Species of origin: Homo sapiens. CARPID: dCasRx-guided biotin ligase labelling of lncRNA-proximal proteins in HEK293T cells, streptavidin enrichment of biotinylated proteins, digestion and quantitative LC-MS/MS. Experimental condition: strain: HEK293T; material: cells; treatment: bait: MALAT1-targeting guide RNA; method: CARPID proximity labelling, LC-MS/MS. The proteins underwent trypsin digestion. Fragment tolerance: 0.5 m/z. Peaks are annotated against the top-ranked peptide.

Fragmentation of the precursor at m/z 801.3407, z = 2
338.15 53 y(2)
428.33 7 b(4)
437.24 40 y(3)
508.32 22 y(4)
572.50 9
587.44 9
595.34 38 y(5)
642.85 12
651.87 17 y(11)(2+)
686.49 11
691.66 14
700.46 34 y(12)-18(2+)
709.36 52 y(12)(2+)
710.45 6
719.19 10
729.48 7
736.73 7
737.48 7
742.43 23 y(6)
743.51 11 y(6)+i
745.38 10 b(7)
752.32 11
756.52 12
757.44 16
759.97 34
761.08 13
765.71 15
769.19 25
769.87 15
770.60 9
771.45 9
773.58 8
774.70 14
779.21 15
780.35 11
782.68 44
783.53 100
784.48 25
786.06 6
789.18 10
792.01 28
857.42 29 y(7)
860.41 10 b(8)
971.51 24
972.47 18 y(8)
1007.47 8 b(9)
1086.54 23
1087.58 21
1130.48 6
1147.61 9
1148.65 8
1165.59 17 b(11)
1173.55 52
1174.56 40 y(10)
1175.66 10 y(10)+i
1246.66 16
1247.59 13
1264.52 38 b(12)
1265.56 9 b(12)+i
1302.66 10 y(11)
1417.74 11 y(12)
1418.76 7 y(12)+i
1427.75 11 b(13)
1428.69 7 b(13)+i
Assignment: ALDQSDN[Deamidated]DM[Oxidation]SAVYR (70%); or ALDQ[Deamidated]SDNDM[Oxidation]SAVYR (25%)
The doubt is over which residue is modified.
Protein match: Cytokine-like nuclear factor N-PAC (GLYR1, Q49A26)
Species: Homo sapiens
Neutral mass: 1600.667 Da